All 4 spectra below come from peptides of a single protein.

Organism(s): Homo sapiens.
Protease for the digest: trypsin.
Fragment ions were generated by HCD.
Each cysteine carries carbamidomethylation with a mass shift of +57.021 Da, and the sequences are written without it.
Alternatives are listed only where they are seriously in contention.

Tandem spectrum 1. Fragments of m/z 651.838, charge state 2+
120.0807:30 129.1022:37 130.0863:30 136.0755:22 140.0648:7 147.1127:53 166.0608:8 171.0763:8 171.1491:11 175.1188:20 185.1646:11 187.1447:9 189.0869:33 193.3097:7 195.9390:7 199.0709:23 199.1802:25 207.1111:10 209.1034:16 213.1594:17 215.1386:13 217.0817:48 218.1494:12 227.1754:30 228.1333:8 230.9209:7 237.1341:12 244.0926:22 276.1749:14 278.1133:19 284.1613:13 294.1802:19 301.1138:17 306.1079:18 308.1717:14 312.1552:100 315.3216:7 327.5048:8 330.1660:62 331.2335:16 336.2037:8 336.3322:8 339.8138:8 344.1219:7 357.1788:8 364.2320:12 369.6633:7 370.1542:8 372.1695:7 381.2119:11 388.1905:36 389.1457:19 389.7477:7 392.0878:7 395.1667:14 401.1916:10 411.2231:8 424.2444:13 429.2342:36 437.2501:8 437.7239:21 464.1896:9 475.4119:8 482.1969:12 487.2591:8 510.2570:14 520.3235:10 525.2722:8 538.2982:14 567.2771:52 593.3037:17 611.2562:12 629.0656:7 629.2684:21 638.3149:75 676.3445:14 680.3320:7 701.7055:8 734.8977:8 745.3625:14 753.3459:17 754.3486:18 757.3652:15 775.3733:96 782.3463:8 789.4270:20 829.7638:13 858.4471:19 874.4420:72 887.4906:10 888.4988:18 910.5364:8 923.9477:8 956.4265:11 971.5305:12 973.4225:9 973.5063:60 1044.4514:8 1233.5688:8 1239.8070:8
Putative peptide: DTIVVHAGESFK
Probability: 99%
Next best: none close
Ions assigned: 147.1127 y(1); 294.1802 y(2); 381.2119 y(3); 510.2570 y(4); 567.2771 y(5); 638.3149 y(6); 775.3733 y(7); 388.1905 y(7)^2; 874.4420 y(8); 437.7239 y(8)^2; 973.5063 y(9); 487.2591 y(9)^2; 217.0817 b(2); 330.1660 b(3); 429.2342 b(4); 129.1022 y(1)-H2O; 130.0863 y(1)-NH3; 757.3652 y(7)-H2O; 199.0709 b(2)-H2O; 312.1552 b(3)-H2O; 411.2231 b(4)-H2O; 189.0869 a(2); 185.1646 int. IV-CO; 187.1447 int. TI-CO; 209.1034 int. HA; 213.1594 int. IV; 215.1386 int. TI; 237.1341 int. VH; 308.1717 int. VHA; 336.2037 int. VVH; 395.1667 int. HAGE; 120.0807 imm. F

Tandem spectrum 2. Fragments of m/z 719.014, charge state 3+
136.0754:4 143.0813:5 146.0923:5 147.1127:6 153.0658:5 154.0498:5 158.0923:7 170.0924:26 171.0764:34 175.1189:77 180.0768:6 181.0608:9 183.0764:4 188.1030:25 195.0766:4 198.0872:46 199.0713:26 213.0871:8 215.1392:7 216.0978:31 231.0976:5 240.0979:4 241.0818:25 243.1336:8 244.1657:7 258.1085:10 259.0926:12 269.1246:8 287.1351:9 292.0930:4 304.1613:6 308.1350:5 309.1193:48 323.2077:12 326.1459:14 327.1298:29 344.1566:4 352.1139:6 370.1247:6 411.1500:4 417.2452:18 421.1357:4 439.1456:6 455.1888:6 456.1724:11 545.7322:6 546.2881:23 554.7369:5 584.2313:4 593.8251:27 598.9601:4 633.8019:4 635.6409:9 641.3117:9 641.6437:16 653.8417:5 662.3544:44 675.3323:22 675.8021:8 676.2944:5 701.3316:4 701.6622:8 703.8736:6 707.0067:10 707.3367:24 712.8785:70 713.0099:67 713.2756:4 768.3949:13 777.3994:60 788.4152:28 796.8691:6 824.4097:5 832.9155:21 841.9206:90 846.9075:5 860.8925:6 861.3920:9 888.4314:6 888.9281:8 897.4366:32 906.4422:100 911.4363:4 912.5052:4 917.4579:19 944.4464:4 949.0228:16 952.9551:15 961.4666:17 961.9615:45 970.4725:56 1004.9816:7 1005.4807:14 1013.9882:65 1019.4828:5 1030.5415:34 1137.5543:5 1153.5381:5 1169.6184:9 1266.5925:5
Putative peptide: QSQEEETHRLEIEEIER
Probability: 99%
Next best: none close
Ions assigned: 175.1189 y(1); 304.1613 y(2); 417.2452 y(3); 546.2881 y(4); 675.3323 y(5); 788.4152 y(6); 917.4579 y(7); 1030.5415 y(8); 593.8251 y(9)^2; 662.3544 y(10)^2; 712.8785 y(11)^2; 777.3994 y(12)^2; 841.9206 y(13)^2; 906.4422 y(14)^2; 970.4725 y(15)^2; 1013.9882 y(16)^2; 216.0978 b(2); 344.1566 b(3); 158.0923 y(1)-NH3; 287.1351 y(2)-NH3; 1169.6184 y(9)-NH3; 653.8417 y(10)-NH3^2; 703.8736 y(11)-H2O^2; 768.3949 y(12)-H2O^2; 832.9155 y(13)-H2O^2; 897.4366 y(14)-H2O^2; 961.4666 y(15)-H2O^2; 961.9615 y(15)-NH3^2; 1004.9816 y(16)-H2O^2; 1005.4807 y(16)-NH3^2; 198.0872 b(2)-H2O; 199.0713 b(2)-NH3; 326.1459 b(3)-H2O; 327.1298 b(3)-NH3; 455.1888 b(4)-H2O; 456.1724 b(4)-NH3; 584.2313 b(5)-H2O; 713.2756 b(6)-H2O; 554.7369 b(9)-NH3^2; 675.8021 b(11)-NH3^2; 796.8691 b(13)-NH3^2; 860.8925 b(14)-H2O^2; 861.3920 b(14)-NH3^2; 188.1030 a(2); 713.0099 parent-H2O^3; 213.0871 int. ET-H2O; 215.1392 int. LE-CO; 231.0976 int. ET; 240.0979 int. QE-H2O; 241.0818 int. EE-H2O; 243.1336 int. LE; 258.1085 int. QE; 259.0926 int. EE

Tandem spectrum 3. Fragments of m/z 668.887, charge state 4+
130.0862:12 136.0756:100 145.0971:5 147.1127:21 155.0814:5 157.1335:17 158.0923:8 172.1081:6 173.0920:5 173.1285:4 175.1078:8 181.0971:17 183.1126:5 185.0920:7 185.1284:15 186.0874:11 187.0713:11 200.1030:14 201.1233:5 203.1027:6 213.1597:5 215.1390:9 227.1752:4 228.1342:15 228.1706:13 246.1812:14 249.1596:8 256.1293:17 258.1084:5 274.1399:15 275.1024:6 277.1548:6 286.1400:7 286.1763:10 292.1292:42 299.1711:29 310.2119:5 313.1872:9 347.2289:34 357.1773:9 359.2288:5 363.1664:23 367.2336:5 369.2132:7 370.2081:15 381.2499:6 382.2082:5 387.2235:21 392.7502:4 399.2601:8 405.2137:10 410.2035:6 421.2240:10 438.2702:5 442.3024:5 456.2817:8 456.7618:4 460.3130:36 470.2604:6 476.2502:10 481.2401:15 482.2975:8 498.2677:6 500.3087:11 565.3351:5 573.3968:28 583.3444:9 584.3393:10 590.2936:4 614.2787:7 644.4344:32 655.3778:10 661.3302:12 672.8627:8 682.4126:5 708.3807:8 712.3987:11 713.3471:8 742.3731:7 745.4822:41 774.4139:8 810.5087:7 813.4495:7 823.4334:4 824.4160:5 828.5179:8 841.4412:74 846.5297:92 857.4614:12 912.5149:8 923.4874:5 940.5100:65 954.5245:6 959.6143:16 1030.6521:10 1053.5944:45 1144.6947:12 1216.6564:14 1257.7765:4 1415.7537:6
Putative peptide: VKLDQAGEVLYQALNAITTAILTVK
Probability: 99%
Next best: none close
Ions assigned: 147.1127 y(1); 246.1812 y(2); 347.2289 y(3); 460.3130 y(4); 573.3968 y(5); 644.4344 y(6); 745.4822 y(7); 846.5297 y(8); 959.6143 y(9); 1030.6521 y(10); 1144.6947 y(11); 1257.7765 y(12); 228.1706 b(2); 456.2817 b(4); 584.3393 b(5); 655.3778 b(6); 712.3987 b(7); 841.4412 b(8); 421.2240 b(8)^2; 940.5100 b(9); 1053.5944 b(10); 1216.6564 b(11); 672.8627 b(12)^2; 1415.7537 b(13); 708.3807 b(13)^2; 857.4614 b(16)^2; 130.0862 y(1)-NH3; 442.3024 y(4)-H2O; 828.5179 y(8)-H2O; 438.2702 b(4)-H2O; 823.4334 b(8)-H2O; 824.4160 b(8)-NH3; 923.4874 b(9)-NH3; 813.4495 a(8); 912.5149 a(9); 145.0971 int. TA-CO; 155.0814 int. TA-H2O; 157.1335 int. AL-CO; 158.0923 int. NA-CO; 172.1081 int. QA-CO; 173.0920 int. TA; 173.1285 int. TV-CO; 175.1078 int. TT-CO; 183.1126 int. TV-H2O; 185.0920 int. TT-H2O; 185.1284 int. AL; 186.0874 int. NA; 187.0713 int. GE; 200.1030 int. QA; 201.1233 int. TV; 203.1027 int. TT; 213.1597 int. VL; 215.1390 int. IT; 227.1752 int. IL; 228.1342 int. LN; 249.1596 int. LY-CO; 256.1293 int. TTA-H2O; 258.1084 int. AGE; 274.1399 int. TTA; 277.1548 int. LY; 286.1400 int. GEV; 286.1763 int. AIT; 292.1292 int. YQ; 299.1711 int. ALN; 313.1872 int. QAL; 357.1773 int. LDQ; 363.1664 int. YQA; 370.2081 int. ALNA; 387.2235 int. AITT; 399.2601 int. TAIL; 405.2137 int. LYQ; 476.2502 int. LYQA; 136.0756 imm. Y

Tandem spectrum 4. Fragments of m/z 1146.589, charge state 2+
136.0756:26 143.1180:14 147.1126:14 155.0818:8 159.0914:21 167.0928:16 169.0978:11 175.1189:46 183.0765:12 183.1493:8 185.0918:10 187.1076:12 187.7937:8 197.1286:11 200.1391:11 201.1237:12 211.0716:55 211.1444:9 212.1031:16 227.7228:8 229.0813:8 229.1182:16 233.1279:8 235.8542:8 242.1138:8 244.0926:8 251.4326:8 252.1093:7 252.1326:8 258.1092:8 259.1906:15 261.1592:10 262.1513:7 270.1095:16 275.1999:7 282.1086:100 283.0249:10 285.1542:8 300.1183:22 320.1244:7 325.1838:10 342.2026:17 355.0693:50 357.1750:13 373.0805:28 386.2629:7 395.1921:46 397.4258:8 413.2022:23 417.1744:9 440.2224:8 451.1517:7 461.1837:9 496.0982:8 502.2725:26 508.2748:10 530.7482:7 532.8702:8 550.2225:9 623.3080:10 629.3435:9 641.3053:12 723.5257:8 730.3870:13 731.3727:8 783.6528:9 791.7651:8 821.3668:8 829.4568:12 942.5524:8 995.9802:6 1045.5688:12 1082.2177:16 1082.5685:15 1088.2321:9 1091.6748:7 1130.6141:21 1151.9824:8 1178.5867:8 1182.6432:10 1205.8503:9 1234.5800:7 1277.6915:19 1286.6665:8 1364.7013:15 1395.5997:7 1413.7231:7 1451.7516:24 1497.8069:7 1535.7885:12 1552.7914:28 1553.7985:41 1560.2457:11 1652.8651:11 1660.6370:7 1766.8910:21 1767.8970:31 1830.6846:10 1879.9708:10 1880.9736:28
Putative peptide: [Acetyl]-DAAIIDVTSSFTSLVLDNVNR
Probability: 99%
Next best: none close
Ions assigned: 175.1189 y(1); 502.2725 y(4); 730.3870 y(6); 829.4568 y(7); 1130.6141 y(10); 1277.6915 y(11); 1364.7013 y(12); 1451.7516 y(13); 1552.7914 y(14); 1766.8910 y(16); 1879.9708 y(17); 229.0813 b(2); 300.1183 b(3); 413.2022 b(4); 211.0716 b(2)-H2O; 282.1086 b(3)-H2O; 395.1921 b(4)-H2O; 508.2748 b(5)-H2O; 623.3080 b(6)-H2O; 342.2026 int. IID; 1553.7985 y(14) 13C; 1767.8970 y(16) 13C

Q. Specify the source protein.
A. Titin (TTN, Q8WZ42).